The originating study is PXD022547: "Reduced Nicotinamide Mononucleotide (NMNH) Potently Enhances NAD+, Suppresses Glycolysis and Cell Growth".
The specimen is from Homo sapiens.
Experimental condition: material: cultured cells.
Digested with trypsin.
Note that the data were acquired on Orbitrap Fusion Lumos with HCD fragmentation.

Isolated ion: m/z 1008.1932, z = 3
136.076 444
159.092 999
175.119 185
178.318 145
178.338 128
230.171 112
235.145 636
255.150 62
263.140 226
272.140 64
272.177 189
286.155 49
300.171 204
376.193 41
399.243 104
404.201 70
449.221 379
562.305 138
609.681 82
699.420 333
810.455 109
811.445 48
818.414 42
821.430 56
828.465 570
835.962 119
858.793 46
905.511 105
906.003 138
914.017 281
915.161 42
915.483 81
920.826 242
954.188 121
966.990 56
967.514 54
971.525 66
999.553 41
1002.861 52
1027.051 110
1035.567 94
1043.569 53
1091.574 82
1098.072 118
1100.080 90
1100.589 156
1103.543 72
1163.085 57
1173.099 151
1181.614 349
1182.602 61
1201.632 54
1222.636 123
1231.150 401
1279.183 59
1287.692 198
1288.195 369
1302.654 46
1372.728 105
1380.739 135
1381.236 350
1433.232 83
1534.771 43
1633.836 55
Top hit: YVWLVYEQDRPLK[TMT6plex]C[Carbamidomethyl]DEPILSNR, 0.99
Molecular formula: C134[13C]4H213N34[15N]O39S | Error: -0.2 ppm | Matched intensity: 82% | Cleavages seen: 13 of 21 | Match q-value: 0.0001 | Organism: Homo sapiens | Measured neutral mass: 3021.558 Da
Fragment ions:
136.076 444 imm. Y
159.092 999 imm. W
175.119 185 y1
178.318 145 none
178.338 128 none
230.171 112 tag ion
235.145 636 a2
255.150 62 none
263.140 226 b2
272.140 64 y2-NH3
272.177 189 int WL-CO
286.155 49 int VW
300.171 204 int WL
376.193 41 y3
399.243 104 int VWL
404.201 70 none
449.221 379 b3
562.305 138 b4
609.681 82 none
699.420 333 y6
810.455 109 y7-H2O
811.445 48 y7-NH3
818.414 42 none
821.430 56 none
828.465 570 y7
835.962 119 y12 2+
858.793 46 y19 3+
905.511 105 y13-NH3 2+
906.003 138 none
914.017 281 y13 2+
915.161 42 none
915.483 81 none
920.826 242 y20 3+
954.188 121 none
966.990 56 none
967.514 54 none
971.525 66 y14 2+
999.553 41 none
1002.861 52 none
1027.051 110 y15-NH3 2+
1035.567 94 y15 2+
1043.569 53 none
1091.574 82 y16-NH3 2+
1098.072 118 b15 2+
1100.080 90 y16 2+
1100.589 156 y16 2+ isotope
1103.543 72 none
1163.085 57 none
1173.099 151 y17-NH3 2+
1181.614 349 y17 2+
1182.602 61 none
1201.632 54 none
1222.636 123 y18-NH3 2+
1231.150 401 y18 2+
1279.183 59 y19-NH3 2+
1287.692 198 y19 2+
1288.195 369 y19 2+ isotope
1302.654 46 none
1372.728 105 none
1380.739 135 y20 2+
1381.236 350 y20 2+ isotope
1433.232 83 none
1534.771 43 none
1633.836 55 none